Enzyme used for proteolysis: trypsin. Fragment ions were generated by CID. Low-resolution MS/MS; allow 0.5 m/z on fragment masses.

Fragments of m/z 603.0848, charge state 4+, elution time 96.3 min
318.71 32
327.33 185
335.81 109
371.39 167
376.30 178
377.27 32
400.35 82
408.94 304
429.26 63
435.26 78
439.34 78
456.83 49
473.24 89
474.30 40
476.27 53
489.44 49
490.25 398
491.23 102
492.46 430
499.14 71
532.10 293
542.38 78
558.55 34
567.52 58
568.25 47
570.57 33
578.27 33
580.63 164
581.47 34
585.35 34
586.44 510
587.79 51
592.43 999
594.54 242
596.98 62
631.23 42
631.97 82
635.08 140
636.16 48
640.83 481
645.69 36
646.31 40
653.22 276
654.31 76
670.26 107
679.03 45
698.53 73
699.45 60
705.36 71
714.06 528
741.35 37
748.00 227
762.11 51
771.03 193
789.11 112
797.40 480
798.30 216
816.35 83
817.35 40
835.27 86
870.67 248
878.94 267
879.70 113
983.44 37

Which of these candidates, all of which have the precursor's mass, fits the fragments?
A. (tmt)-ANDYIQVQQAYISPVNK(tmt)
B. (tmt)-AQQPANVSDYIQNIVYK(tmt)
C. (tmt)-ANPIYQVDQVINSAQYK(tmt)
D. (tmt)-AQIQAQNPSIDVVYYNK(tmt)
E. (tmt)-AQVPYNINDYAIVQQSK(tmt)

D, which is (tmt)-AQIQAQNPSIDVVYYNK(tmt).

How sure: near certain, 99%
Explained peaks:
m/z 327.33: y(3)(2+)
m/z 335.81: b(4)(2+)
m/z 376.30: y(1)
m/z 377.27: y(1) iso1
m/z 408.94: y(4)(2+)
m/z 429.26: b(2)
m/z 473.24: y(2)-NH3
m/z 490.25: y(2)
m/z 491.23: y(2) iso1
m/z 492.46: b(7)(2+)
m/z 542.38: b(3)
m/z 631.97: b(10)-H2O(2+)
m/z 640.83: b(10)(2+)
m/z 653.22: y(3)
m/z 654.31: y(3) iso1
m/z 670.26: b(4)
m/z 714.06: y(10)(2+)
m/z 741.35: b(5)
m/z 748.00: b(12)(2+)
m/z 771.03: y(11)(2+)
m/z 797.40: b(13)(2+)
m/z 816.35: y(4)
m/z 817.35: y(4) iso1
m/z 835.27: y(12)(2+)
m/z 870.67: y(13)(2+)
m/z 878.94: b(14)(2+)
m/z 983.44: b(7)